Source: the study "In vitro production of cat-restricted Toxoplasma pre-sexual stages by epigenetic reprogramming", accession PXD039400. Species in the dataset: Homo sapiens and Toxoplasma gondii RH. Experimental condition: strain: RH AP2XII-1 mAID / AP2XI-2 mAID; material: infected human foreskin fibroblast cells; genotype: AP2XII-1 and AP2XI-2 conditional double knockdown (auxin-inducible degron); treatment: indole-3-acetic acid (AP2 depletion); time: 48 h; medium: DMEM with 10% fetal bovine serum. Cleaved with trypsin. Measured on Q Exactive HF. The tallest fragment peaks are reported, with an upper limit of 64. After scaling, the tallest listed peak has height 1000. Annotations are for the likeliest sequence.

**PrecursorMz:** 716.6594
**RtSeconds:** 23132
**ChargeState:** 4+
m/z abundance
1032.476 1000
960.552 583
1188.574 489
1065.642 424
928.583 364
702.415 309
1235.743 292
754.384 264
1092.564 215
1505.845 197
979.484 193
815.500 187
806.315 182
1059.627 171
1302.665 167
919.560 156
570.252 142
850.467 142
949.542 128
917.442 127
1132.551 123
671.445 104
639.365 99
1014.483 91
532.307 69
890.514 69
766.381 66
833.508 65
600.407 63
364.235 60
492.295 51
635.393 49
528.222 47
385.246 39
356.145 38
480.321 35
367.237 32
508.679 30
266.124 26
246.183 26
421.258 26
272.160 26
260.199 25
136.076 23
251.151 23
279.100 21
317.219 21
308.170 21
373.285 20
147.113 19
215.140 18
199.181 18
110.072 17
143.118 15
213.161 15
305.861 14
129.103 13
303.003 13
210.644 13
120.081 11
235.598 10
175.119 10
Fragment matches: 110.072 = immonium H | 120.081 = immonium F | 129.103 = y1-H2O | 136.076 = immonium Y | 147.113 = y1 | 199.181 = a2 | 215.140 = internal LT | 246.183 = y2 | 251.151 = internal IH | 266.124 = internal HQ | 272.160 = internal TLG | 279.100 = internal DY | 308.170 = internal GIH | 317.219 = y3 | 364.235 = b3 | 385.246 = internal GLLT | 421.258 = internal LGIH | 492.295 = b4 | 528.222 = internal HQFD | 532.307 = y5 | 639.365 = b5 | 702.415 = y7 | 754.384 = b6 | 815.500 = y8 | 917.442 = b7 | 928.583 = y9 | 1014.483 = b8-H2O | 1032.476 = b8 | 1065.642 = y10 | 1188.574 = b10 | 1235.743 = y12
Ranking:
* LIHQFDYDVGLLTLGIHLLGIQSAVK	almost certain
Monoisotopic mass: 2862.6008 Da; Explained intensity: 58%; Backbone bonds with an ion: 16 of 25; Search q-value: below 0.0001; Precursor neutral mass: 2862.608 Da; Residues the ladder does not order: L1-H3, V9-G10, L11-L14, G15-I16, G20-I21, Q22-S23